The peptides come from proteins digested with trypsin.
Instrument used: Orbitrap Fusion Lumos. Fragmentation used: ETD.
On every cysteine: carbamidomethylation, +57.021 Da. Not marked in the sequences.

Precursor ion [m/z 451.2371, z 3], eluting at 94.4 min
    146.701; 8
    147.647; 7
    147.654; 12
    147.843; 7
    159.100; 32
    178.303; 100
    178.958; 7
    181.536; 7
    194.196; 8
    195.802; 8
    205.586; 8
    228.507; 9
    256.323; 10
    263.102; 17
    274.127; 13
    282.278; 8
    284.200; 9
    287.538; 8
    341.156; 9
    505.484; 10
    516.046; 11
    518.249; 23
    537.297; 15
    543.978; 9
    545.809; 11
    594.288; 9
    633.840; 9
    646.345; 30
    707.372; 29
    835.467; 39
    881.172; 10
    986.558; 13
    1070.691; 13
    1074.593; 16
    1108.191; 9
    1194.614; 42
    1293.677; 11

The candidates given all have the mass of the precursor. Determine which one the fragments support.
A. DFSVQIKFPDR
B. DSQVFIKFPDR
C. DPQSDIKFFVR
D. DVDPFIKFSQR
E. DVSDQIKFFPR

A

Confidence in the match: 99%
Fragment ions:
c10	1194.614
c7	835.467
z1	159.100
z5	646.345
c6	707.372
z4	518.249
z9+H	1074.593
z9^2	537.297
z2	274.127
z8	986.558
c5	594.288